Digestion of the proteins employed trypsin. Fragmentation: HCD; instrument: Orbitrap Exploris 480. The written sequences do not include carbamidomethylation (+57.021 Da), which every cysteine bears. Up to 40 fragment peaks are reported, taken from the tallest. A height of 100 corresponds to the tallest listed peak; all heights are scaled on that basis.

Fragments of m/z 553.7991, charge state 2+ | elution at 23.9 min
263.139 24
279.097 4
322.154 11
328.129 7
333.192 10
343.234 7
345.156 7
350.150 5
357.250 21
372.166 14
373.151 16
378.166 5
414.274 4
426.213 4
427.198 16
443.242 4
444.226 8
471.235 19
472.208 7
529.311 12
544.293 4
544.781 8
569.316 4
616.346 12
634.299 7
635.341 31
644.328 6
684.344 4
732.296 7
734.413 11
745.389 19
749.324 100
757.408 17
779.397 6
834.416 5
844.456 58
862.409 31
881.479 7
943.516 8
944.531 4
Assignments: 616.35 [y5+]; 745.39 [y6+ +E]; 844.46 [y7+ +V]; 943.52 [y8+ +V]; 263.14 [b2+ +YV]
Interpretation: YVVEGDLRR (very likely)
Chemical formula: C48H79N15O15 | Calculated monoisotopic mass: 1105.5880 Da | Precursor mass error: -3.9 ppm | Matched intensity: 22% | Bonds covered: 4 of 8 | Neutral mass: 1105.584 Da | Residues whose order the peaks leave open: G5-R9